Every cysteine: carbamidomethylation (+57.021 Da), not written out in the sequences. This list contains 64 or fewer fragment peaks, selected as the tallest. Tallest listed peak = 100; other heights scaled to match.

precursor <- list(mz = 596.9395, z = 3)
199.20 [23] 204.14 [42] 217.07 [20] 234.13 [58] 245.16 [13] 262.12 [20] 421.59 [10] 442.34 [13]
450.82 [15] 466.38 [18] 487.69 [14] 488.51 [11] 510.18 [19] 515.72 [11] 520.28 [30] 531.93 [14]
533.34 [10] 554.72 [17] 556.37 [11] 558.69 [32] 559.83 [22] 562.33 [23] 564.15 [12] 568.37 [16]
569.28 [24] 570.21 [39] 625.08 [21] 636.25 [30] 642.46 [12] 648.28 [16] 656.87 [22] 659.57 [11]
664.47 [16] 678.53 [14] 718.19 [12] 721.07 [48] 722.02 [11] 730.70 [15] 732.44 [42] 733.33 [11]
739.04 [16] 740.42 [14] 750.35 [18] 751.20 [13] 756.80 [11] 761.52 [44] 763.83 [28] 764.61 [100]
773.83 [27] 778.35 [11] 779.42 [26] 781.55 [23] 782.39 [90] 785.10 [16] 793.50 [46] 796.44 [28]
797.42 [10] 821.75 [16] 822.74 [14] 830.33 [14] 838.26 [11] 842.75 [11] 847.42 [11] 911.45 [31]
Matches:
  NFSKLCKDCGIM[+15.9949]DGK - 0.99
Matched intensity: 42%
Bonds covered: 10 of 14
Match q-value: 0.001
Protein match: Tubulin polymerization promoting protein family member 2 (TPPP2, A0A8D0QLY7)
Location: 29-43
Organism: Sus scrofa
Peak annotations: 204.14 (y2+); 234.13 (a2+); 245.16 (b2-NH3+); 262.12 (b2+); 466.38 (y4+); 520.28 (y9++); 562.33 (y5-NH3+ or a5+); 636.25 (y6+); 656.87 (y11++); 721.07 (y12++); 732.44 (b6-H2O+); 733.33 (b6-H2O+ isotope); 750.35 (b6+); 764.61 (y13++); 793.50 (b13++); 796.44 (y7+); 797.42 (y7+ isotope); 838.26 (y14++); 911.45 (y8+)

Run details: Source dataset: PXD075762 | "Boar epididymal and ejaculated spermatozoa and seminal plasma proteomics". Species of origin: Sus scrofa domesticus. Conditions of this sample: strain: Pietrain; material: ejaculated spermatozoa; health: mature fertile; fraction: gel band 16; extract: SDS extraction, SDS-PAGE in-gel tryptic digest. The proteins had been digested by trypsin. Instrument: LTQ Orbitrap Velos, CID. Fragment m/z values are accurate only to about 0.5.